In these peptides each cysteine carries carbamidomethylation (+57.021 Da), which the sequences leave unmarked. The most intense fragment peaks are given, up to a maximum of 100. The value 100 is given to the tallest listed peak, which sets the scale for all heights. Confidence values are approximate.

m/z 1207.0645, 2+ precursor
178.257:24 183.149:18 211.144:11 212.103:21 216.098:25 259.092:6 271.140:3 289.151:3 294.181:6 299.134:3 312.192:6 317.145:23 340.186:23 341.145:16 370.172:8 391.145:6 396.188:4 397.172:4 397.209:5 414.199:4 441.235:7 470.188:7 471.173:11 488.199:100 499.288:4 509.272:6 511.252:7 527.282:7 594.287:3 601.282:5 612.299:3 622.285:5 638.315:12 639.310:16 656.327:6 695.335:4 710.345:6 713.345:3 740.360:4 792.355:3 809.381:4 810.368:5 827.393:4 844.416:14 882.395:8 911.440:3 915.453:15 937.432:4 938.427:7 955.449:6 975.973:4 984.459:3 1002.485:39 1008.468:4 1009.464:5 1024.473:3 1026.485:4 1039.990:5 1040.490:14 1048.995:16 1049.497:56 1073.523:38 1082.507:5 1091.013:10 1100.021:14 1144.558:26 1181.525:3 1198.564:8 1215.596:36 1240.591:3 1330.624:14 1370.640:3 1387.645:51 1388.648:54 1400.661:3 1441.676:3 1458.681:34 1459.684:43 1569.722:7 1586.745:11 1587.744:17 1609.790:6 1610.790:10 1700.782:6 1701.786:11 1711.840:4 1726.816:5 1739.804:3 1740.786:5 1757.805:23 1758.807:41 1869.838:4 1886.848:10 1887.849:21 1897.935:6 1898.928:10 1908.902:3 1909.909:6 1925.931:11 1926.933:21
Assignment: TNTPIEGNQAGDAAASARSLPNEE
ID confidence: firm, 99%
Elemental formula: C97H157N31O41
Monoisotopic mass: 2412.1153 Da
Precursor error: -0.4 ppm
Intensity explained: 83%
Protein: Protein SON (SON, P18583)
Position in protein: 37-60
Measured neutral mass: 2412.114 Da
Order not shown by the fragments: T1-N2, R18-S19, N22-E24
Fragment matches: 183.149 int(PI-CO); 211.144 int(PI); 212.103 int(PN); 216.098 b2; 259.092 y2-H2O; 289.151 a3; 294.181 int(TPI-H2O); 299.134 b3-H2O; 312.192 int(TPI); 317.145 b3; 340.186 int(PIE); 341.145 int(PNE); 391.145 y3; 396.188 b4-H2O; 397.172 b4-NH3; 397.209 int(PIEG); 414.199 b4; 441.235 int(TPIE); 470.188 y4-H2O; 471.173 y4-NH3; 488.199 y4; 499.288 a5; 509.272 b5-H2O; 511.252 int(PIEGN); 527.282 b5; 601.282 y5; 638.315 b6-H2O; 639.310 int(PIEGNQ); 656.327 b6; 695.335 b7-H2O; 713.345 b7; 809.381 b8-H2O; 810.368 b8-NH3; 827.393 b8; 844.416 y7; 915.453 y8; 937.432 b9-H2O; 938.427 b9-NH3; 955.449 b9; 1002.485 y9; 1008.468 b10-H2O; 1009.464 b10-NH3; 1026.485 b10; 1039.990 y21-H2O^2; 1040.490 y21-NH3^2; 1048.995 y21^2; 1073.523 y10; 1091.013 y22-NH3^2; 1144.558 y11; 1215.596 y12; 1330.624 y13; 1387.645 y14; 1388.648 y14+i; 1458.681 y15; 1459.684 y15+i; 1569.722 b17; 1586.745 y16; 1587.744 y16+i; 1700.782 y17; 1701.786 y17+i; 1739.804 y18-H2O; 1740.786 y18-NH3; 1757.805 y18; 1758.807 y18+i; 1886.848 y19; 1887.849 y19+i; 1897.935 a20; 1898.928 a20+i; 1908.902 b20-NH3; 1909.909 b20-NH3+i; 1925.931 b20; 1926.933 b20+i

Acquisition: The sample was obtained from Homo sapiens. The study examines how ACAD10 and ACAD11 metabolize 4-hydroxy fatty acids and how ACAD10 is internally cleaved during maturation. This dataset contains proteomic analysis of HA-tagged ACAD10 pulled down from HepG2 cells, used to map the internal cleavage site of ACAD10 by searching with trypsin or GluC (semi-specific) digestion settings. Sample details: material: cell lysate affinity pull-down; extract: anti-HA pull-down. The proteins were cleaved with Glu-C. Instrument and fragmentation method: Orbitrap Fusion Lumos, HCD.